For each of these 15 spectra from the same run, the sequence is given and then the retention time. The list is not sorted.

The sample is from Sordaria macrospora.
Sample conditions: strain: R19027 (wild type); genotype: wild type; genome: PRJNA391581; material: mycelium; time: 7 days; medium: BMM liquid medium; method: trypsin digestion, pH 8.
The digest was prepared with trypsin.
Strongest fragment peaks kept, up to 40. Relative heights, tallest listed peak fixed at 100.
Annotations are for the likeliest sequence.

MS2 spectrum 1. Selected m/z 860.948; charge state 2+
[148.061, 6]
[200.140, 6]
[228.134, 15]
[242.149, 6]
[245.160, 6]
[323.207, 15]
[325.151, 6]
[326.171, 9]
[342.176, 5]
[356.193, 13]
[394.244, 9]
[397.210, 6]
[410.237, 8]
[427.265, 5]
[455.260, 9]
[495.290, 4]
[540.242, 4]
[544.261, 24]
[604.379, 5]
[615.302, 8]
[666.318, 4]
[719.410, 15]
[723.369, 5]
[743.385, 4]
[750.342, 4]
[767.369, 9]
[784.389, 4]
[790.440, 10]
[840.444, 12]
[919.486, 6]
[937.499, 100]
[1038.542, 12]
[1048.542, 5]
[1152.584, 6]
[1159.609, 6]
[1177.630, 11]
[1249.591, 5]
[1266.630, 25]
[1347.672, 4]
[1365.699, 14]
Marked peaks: y(1) +E = 148.06, y(5) = 544.26, y(6) +A = 615.30, y(7) +K = 743.39, y(8) +P = 840.44, y(9) +P = 937.50, y(10) +T = 1038.54, y(11) +N = 1152.58, y(12) +N = 1266.63, y(13) +V = 1365.70, b(3) +GGI = 228.13, b(4) +Q = 356.19, b(5) +V = 455.26, b(8) +NNT = 784.39, b(12) = 1177.63, y(9)-18 = 919.49, y(12)-17 = 1249.59, y(13)-18 = 1347.67, b(7)-17 = 666.32, b(8)-17 = 767.37, b(12)-18 = 1159.61, a(3) = 200.14, a(5) = 427.27, int IQ = 242.15, int PPK = 323.21, int PLD = 326.17, int QVN = 342.18, int PPKA = 394.24, int APLD = 397.21, int PPKAPL = 604.38
Top candidate: GGIQVNNTPPKAPLDAE, 0.99
Retention time: 43.0 min

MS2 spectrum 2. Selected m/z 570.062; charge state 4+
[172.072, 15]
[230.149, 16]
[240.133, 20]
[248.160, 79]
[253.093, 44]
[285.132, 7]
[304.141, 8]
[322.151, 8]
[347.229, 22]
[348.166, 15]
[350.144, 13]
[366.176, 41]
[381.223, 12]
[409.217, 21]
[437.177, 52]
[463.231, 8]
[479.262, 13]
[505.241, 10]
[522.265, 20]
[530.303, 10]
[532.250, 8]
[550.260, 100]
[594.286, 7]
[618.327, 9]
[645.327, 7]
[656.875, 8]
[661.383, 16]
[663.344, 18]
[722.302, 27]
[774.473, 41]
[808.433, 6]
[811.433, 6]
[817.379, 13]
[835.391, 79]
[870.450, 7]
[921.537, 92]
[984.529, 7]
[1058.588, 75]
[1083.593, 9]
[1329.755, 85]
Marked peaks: y(2) +TK = 248.16, y(3) +V = 347.23, y(6) +NSL = 661.38, y(7) +L = 774.47, y(8) +F = 921.54, y(9) +H = 1058.59, y(12) +GTL = 1329.76, b(3) +SPH = 322.15, b(4) +D = 437.18, b(5) +I = 550.26, b(6) +I = 663.34, b(8) +DG = 835.39, y(2)-18 = 230.15, y(12)-17^2 = 656.88, b(3)-18 = 304.14, b(5)-18 = 532.25, b(6)-18 = 645.33, b(8)-18 = 817.38, a(5) = 522.27, int HD = 253.09, int HF = 285.13, int PHD = 350.14, int HDI = 366.18, int GTLH = 409.22, int PHDI = 463.23, int HDII = 479.26
Top candidate: SPHDIIDGIGTLHFLNSLVTK, 0.99
Retention time: 83.9 min

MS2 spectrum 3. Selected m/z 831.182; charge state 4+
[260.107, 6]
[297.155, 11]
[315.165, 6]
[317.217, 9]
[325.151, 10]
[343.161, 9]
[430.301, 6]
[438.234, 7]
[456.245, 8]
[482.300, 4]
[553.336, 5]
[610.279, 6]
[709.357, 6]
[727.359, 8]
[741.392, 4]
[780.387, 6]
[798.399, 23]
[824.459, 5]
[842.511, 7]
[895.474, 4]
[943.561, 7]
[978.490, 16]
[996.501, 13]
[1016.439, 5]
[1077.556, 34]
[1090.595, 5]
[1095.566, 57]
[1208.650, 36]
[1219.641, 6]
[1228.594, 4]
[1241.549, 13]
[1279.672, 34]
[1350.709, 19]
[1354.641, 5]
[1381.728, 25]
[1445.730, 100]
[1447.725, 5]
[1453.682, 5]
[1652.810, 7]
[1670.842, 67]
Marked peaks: y(3) +VKA = 317.22, y(4) +L = 430.30, y(8) = 842.51, y(9) +T = 943.56, y(10) +M[Oxidation] = 1090.60, y(11) +E = 1219.64, y(13) +PE = 1445.73, y(15) +PQ = 1670.84, b(4) = 343.16, b(5) +L = 456.25, b(8) +GDV = 727.36, b(9) +A = 798.40, b(11) +PT = 996.50, b(12) +V = 1095.57, b(13) +L = 1208.65, b(14) +A = 1279.67, b(15) +A = 1350.71, y(13)-64 = 1381.73, y(15)-18 = 1652.81, b(4)-18 = 325.15, b(5)-18 = 438.23, b(7)-18 = 610.28, b(8)-18 = 709.36, b(9)-18 = 780.39, b(11)-18 = 978.49, b(12)-18 = 1077.56, a(4) = 315.17, int AMG = 260.11, int PTVLA = 482.30, int PTVLAA = 553.34
Top candidate: EGGVLGDVAPTVLAAMGLPQPEEM[Oxidation]TGQNLLVKA, 0.99
Retention time: 110.8 min

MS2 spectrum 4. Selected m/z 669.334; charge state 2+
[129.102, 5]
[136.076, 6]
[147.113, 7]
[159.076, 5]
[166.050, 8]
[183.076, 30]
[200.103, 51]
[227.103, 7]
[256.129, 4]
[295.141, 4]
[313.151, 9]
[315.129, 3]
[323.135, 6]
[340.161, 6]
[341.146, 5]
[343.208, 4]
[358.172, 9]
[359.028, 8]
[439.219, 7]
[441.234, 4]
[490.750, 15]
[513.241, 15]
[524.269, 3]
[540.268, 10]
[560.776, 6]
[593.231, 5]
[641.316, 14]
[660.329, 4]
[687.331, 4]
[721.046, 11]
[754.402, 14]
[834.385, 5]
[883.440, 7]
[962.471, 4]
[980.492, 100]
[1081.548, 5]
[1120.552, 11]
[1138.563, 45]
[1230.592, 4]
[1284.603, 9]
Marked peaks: y(1) +K = 147.11, y(3) +YE = 439.22, y(4) +T = 540.27, y(5) +T = 641.32, y(6) +L = 754.40, y(7) +E = 883.44, y(8) +P = 980.49, y(8)^2 = 490.75, y(9) +T = 1081.55, y(10) +G = 1138.56, b(2) +AQ = 200.10, b(4) +GT = 358.17, y(1)-18 = 129.10, y(10)-18 = 1120.55, y(10)-18^2 = 560.78, b(2)-17 = 183.08, b(4)-18 = 340.16, b(4)-17 = 341.15, p-18^2 = 660.33, int GT = 159.08, int PE = 227.10, int GTP = 256.13, int TPEL = 441.23, immonium Y = 136.08
Top candidate: AQGTPELTTYEK, 0.99
Retention time: 27.8 min

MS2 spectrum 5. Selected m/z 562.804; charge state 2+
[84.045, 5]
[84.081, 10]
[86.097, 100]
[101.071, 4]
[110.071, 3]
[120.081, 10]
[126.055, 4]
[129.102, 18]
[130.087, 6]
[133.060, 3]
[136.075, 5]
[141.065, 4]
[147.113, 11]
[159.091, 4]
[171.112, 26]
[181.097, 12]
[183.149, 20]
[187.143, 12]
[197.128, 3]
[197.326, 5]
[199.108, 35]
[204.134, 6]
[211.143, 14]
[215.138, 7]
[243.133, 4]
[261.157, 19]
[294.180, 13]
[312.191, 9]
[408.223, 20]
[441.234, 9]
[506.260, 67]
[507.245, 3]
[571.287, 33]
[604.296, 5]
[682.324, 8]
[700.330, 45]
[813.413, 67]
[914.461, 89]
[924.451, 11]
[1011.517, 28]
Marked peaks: y(1) +K = 147.11, y(2) +G = 204.13, y(3) +G = 261.16, y(4) +F = 408.22, y(5) +Y = 571.29, y(6) +E = 700.33, y(7) +I = 813.41, y(8) +T = 914.46, y(9) +P = 1011.52, y(9)^2 = 506.26, b(2) +IP = 211.14, b(3) +T = 312.19, y(1)-18 = 129.10, y(1)-17 = 130.09, y(6)-18 = 682.32, b(3)-18 = 294.18, a(2) = 183.15, int PT-28 = 171.11, int PT-18 = 181.10, int TI-28 = 187.14, int TI-18 = 197.13, int PT = 199.11, int TI = 215.14, int IE = 243.13, int PTIE = 441.23, int TIEY = 507.25, int PTIEY = 604.30, immonium E-18 = 84.05, immonium K-17 = 84.08, immonium L/I = 86.10, immonium F = 120.08, immonium Y = 136.08
Top candidate: IPTIEYFGGK, 0.99
Retention time: 53.1 min

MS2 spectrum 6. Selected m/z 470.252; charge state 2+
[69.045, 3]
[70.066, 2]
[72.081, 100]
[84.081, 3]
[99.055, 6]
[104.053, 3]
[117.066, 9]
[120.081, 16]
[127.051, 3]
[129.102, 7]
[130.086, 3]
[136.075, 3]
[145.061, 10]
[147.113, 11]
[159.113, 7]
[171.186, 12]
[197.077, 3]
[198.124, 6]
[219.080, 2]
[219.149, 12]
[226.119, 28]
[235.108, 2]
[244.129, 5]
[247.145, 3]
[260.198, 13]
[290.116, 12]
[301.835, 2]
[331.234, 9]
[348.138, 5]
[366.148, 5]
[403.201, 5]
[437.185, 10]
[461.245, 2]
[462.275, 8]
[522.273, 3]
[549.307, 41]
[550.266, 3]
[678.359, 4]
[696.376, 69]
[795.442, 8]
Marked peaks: y(1) +K = 147.11, y(2) +L = 260.20, y(3) +A = 331.23, y(4) +M = 462.28, y(5) +S = 549.31, y(6) +F = 696.38, y(7) +V = 795.44, b(2) +GS = 145.06, b(3) +V = 244.13, y(1)-18 = 129.10, y(1)-17 = 130.09, y(6)-18 = 678.36, b(2)-18 = 127.05, b(3)-18 = 226.12, a(2) = 117.07, p-18^2 = 461.25, int SM = 219.08, int VF-28 = 219.15, int FS = 235.11, int VF = 247.15, int SMA = 290.12, int FSM-18 = 348.14, int FSM = 366.15, int SMAL = 403.20, int FSMA = 437.19, immonium V = 72.08, immonium K-17 = 84.08, immonium M = 104.05, immonium F = 120.08
Top candidate: GSVFSMALK, 0.99
Retention time: 47.8 min

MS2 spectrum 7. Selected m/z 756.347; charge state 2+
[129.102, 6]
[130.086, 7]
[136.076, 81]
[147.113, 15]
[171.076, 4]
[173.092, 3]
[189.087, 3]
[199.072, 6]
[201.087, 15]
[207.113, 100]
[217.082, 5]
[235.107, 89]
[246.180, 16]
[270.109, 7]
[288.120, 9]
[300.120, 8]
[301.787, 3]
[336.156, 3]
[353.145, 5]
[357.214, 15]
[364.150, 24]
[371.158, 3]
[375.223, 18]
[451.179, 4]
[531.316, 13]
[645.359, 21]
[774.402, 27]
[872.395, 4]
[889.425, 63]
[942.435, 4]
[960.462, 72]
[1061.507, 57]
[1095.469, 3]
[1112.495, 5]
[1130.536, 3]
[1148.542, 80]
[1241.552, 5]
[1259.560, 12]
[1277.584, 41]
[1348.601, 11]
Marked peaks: y(1) +K = 147.11, y(2) +V = 246.18, y(3) +E = 375.22, y(5) +GV = 531.32, y(6) +N = 645.36, y(7) +E = 774.40, y(8) +D = 889.43, y(9) +A = 960.46, y(10) +T = 1061.51, y(11) +S = 1148.54, y(12) +E = 1277.58, b(2) +YA = 235.11, b(3) +E = 364.15, b(4) +S = 451.18, y(1)-18 = 129.10, y(1)-17 = 130.09, y(3)-18 = 357.21, y(8)-17 = 872.40, y(11)-18 = 1130.54, y(12)-18 = 1259.56, a(2) = 207.11, a(3) = 336.16, int ST-18 = 171.08, int TA = 173.09, int ST = 189.09, int ES-18 = 199.07, int AE = 201.09, int ES = 217.08, int AES-18 = 270.11, int AES = 288.12, immonium Y = 136.08
Top candidate: YAESTADENGVEVK, 0.99
Retention time: 19.2 min

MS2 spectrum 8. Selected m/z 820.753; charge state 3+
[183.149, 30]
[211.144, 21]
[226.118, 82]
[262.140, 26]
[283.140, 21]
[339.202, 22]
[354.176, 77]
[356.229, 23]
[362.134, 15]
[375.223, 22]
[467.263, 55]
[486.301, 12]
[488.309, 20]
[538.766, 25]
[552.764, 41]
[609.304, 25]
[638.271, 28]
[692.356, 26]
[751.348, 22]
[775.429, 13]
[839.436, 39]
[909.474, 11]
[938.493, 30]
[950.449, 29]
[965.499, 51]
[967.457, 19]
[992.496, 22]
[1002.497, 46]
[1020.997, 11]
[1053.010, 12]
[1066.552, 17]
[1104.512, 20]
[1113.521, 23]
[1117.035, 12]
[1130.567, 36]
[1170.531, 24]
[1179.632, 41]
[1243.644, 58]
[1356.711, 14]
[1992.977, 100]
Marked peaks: y(2) +DK = 262.14, y(3) +L = 375.22, y(4) +L = 488.31, y(6) +GM[Oxidation] = 692.36, y(7) +F = 839.44, y(8) +Y = 1002.50, y(9) +Q = 1130.57, y(10) +L = 1243.64, y(11) +I = 1356.71, b(2) +LP = 211.14, b(3) +Q = 339.20, b(4) +Q = 467.26, b(9) = 967.46, b(10) +H = 1104.51, b(10)^2 = 552.76, b(11)^2 +I = 609.30, y(7)-64 = 775.43, y(8)-64 = 938.49, y(9)-64 = 1066.55, y(9)-17 = 1113.52, y(10)-64 = 1179.63, y(18)-17^2 = 1053.01, y(19)-17^2 = 1117.04, b(9)-17 = 950.45, a(2) = 183.15, int PQ = 226.12, int QPG = 283.14, int PQQ = 354.18, int PGQMSH = 638.27
Top candidate: LPQQPGQMSHILQYFGM[Oxidation]LLDK, 0.99
Retention time: 96.4 min

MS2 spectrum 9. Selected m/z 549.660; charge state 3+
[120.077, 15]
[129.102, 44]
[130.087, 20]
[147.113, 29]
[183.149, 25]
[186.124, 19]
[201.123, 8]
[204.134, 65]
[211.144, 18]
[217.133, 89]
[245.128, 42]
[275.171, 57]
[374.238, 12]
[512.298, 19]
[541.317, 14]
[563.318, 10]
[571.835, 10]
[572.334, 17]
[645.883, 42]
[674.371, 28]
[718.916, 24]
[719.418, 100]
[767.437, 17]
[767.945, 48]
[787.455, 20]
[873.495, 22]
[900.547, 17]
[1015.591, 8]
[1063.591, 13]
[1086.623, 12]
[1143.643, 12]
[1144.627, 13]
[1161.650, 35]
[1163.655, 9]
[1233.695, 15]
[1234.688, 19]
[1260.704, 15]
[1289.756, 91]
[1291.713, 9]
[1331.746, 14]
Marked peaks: y(1) +K = 147.11, y(2) +G = 204.13, y(3) +A = 275.17, y(4) +V = 374.24, y(9) = 873.50, y(12) +FIR = 1289.76, y(13)^2 +F = 718.92, y(14)^2 +P = 767.44, b(2) +IP = 211.14, y(1)-18 = 129.10, y(1)-17 = 130.09, y(2)-18 = 186.12, a(2) = 183.15
Top candidate: IPFFIRPITSTVAGK, 0.99
Retention time: 64.9 min

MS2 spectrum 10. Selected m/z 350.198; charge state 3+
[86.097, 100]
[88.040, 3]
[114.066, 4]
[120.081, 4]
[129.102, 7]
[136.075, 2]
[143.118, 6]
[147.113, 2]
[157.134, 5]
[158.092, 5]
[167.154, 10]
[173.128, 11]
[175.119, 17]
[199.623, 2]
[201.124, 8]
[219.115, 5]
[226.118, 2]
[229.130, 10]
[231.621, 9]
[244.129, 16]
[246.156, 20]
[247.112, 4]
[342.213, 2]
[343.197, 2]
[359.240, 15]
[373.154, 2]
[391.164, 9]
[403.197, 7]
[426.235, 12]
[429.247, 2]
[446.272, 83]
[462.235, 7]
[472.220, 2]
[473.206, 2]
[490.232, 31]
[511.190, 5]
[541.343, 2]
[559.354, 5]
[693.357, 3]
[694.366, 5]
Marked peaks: y(1) +R = 175.12, y(2) +A = 246.16, y(3) +L = 359.24, y(4) +S = 446.27, y(5) +L = 559.35, b(2) +DK = 244.13, b(3) +M[Oxidation] = 391.16, b(4) +V = 490.23, y(1)-17 = 158.09, y(2)-17 = 229.13, y(3)-17 = 342.21, y(4)-17 = 429.25, y(5)-18 = 541.34, b(2)-18 = 226.12, b(3)-18 = 373.15, b(4)-64 = 426.24, b(4)-18 = 472.22, b(4)-17 = 473.21, a(1) = 88.04, a(4) = 462.24, int LS-28 = 173.13, int LS = 201.12, int M[Oxidation]V-28 = 219.12, int M[Oxidation]V = 247.11, immonium L/I = 86.10
Top candidate: DKM[Oxidation]VLSLAR, 0.99
Retention time: 23.6 min

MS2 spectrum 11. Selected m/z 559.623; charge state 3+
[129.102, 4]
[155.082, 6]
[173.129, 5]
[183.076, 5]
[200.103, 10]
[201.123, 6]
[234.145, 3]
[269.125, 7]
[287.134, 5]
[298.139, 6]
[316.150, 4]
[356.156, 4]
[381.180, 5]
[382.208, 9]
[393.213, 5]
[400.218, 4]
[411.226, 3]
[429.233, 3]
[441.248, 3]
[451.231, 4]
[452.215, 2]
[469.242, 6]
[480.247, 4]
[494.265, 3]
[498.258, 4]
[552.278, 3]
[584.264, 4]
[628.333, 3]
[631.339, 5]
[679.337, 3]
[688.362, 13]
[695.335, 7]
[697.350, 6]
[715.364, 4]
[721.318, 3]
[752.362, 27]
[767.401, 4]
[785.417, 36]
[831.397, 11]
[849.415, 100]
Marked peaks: y(2) +SK = 234.15, y(3) +M[Oxidation] = 381.18, y(4) +L = 494.27, y(6) +SN = 695.34, y(7) +G = 752.36, y(8) +P = 849.42, b(2) +AQ = 200.10, b(3) +S = 287.13, b(4) +I = 400.22, b(6) +ID = 628.33, b(7) +S = 715.36, y(1)-18 = 129.10, y(6)-64 = 631.34, y(7)-64 = 688.36, y(8)-64 = 785.42, y(8)-18 = 831.40, b(2)-17 = 183.08, b(3)-18 = 269.13, b(4)-18 = 382.21, b(7)-18 = 697.35, int PG = 155.08, int SI-28 = 173.13, int SI = 201.12, int IDS-18 = 298.14, int IDS = 316.15, int PGSN = 356.16, int SIID = 429.23, int PGSNL = 469.24
Top candidate: AQSIIDSLPGSNLM[Oxidation]SK, 0.99
Retention time: 55.7 min

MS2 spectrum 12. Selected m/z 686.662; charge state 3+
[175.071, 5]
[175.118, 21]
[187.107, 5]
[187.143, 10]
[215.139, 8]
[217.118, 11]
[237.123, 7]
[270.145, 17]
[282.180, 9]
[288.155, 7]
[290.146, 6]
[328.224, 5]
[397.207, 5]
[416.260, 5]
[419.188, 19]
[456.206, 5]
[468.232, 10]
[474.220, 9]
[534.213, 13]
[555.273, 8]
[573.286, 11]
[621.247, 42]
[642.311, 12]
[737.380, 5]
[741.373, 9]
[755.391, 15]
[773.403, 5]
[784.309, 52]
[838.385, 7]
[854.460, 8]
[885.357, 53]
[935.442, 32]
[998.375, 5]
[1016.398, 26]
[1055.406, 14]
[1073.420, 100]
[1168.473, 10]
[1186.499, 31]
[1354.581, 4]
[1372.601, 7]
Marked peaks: y(1) +R = 175.12, y(2) +D = 290.15, y(3) +E = 419.19, y(4) +D = 534.21, y(5) +S = 621.25, y(6) +Y = 784.31, y(7) +T = 885.36, y(8) +M = 1016.40, y(9) +G = 1073.42, y(10) +I = 1186.50, y(12) +SV = 1372.60, b(2) +SS = 175.07, b(3) +L = 288.16, b(5) +AD = 474.22, b(6) +V = 573.29, b(8) +LS = 773.40, y(9)-18 = 1055.41, y(12)-18 = 1354.58, b(3)-18 = 270.15, b(5)-18 = 456.21, b(6)-18 = 555.27, b(8)-18 = 755.39, b(9)-18 = 854.46, int SV = 187.11
Top candidate: SSLADVLSVIGMTYSDEDR, 0.99
Probable co-eluting peptide: TLLLAQILQEPC[Carbamidomethyl]FDQLR [z=3] - b(2) = 215.14, b(3) = 328.22, y(3) = 416.26, y(6) = 838.39, y(7) = 935.44
Retention time: 104.0 min

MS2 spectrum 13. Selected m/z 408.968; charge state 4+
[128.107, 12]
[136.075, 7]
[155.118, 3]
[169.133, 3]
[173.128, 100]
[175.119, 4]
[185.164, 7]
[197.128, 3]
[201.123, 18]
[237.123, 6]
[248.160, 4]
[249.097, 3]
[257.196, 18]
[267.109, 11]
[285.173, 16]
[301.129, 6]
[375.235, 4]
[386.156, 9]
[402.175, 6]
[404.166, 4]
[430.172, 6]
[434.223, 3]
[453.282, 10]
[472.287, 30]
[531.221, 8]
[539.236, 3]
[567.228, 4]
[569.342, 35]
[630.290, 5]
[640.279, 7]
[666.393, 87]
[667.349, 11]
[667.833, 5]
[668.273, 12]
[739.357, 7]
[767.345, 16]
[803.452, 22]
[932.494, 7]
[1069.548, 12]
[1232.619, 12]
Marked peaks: y(1) +R = 175.12, y(3) +LS = 375.24, y(4) +P = 472.29, y(5) +P = 569.34, y(5)^2 = 285.17, y(6) +P = 666.39, y(7) +H = 803.45, y(8) +E = 932.49, y(9) +H = 1069.55, y(10) +Y = 1232.62, b(2) +SL = 201.12, a(2) = 173.13, int HE-18 = 249.10, int HE = 267.11, int YH = 301.13, int HEH-18 = 386.16, int TYH = 402.18, int HEH = 404.17, int YHE = 430.17, int TYHE = 531.22, int YHEH = 567.23, immonium Y = 136.08
Top candidate: SLVTYHEHPPPLSR, 0.99
Retention time: 24.4 min

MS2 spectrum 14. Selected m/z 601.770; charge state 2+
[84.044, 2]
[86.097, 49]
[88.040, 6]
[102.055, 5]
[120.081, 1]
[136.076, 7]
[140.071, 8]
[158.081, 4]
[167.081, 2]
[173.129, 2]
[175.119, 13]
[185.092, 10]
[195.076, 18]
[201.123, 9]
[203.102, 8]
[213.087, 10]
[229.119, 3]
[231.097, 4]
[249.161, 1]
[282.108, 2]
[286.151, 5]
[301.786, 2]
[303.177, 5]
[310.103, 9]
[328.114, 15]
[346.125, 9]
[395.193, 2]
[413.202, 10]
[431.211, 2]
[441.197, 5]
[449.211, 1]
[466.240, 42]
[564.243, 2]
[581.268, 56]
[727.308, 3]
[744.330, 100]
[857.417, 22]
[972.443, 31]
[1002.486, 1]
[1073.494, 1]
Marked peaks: y(1) +R = 175.12, y(2) +Q = 303.18, y(3) +Y = 466.24, y(4) +D = 581.27, y(5) +Y = 744.33, y(6) +L = 857.42, y(7) +D = 972.44, y(8) +T = 1073.49, b(2) +ET = 231.10, b(3) +D = 346.13, y(2)-17 = 286.15, y(3)-17 = 449.21, y(4)-17 = 564.24, y(5)-17 = 727.31, b(2)-18 = 213.09, b(3)-18 = 328.11, b(4)-18 = 441.20, a(1) = 102.06, a(2) = 203.10, int DL-28 = 201.12, int DL = 229.12, immonium E-18 = 84.04, immonium L/I = 86.10, immonium D = 88.04, immonium Y = 136.08
Top candidate: ETDLYDYQR, 0.99
Retention time: 28.5 min

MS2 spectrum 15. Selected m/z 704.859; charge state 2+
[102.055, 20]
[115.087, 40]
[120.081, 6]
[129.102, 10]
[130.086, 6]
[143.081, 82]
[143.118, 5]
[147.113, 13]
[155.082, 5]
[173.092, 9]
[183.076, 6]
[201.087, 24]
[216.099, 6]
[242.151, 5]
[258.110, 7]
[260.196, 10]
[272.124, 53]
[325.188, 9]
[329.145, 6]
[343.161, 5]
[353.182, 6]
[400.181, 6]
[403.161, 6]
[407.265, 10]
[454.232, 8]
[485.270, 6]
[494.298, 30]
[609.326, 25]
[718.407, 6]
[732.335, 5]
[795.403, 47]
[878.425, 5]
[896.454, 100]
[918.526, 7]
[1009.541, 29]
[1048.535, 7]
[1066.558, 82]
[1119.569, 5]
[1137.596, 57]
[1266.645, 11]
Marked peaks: y(1) +K = 147.11, y(2) +L = 260.20, y(3) +F = 407.27, y(4) +S = 494.30, y(5) +D = 609.33, y(6) +W = 795.40, y(7) +T = 896.45, y(8) +L = 1009.54, y(9) +G = 1066.56, y(10) +A = 1137.60, y(11) +E = 1266.65, b(2) +AA = 143.08, b(3) +E = 272.12, b(4) +A = 343.16, b(5) +G = 400.18, y(1)-18 = 129.10, y(1)-17 = 130.09, a(2) = 115.09, int AE-28 = 173.09, int AE-18 = 183.08, int AE = 201.09, int AGL = 242.15, int EAG = 258.11, int AEAG = 329.15, int TWD = 403.16, immonium E = 102.06, immonium F = 120.08
Top candidate: AAEAGLTWDSFLK, 0.99
Retention time: 72.3 min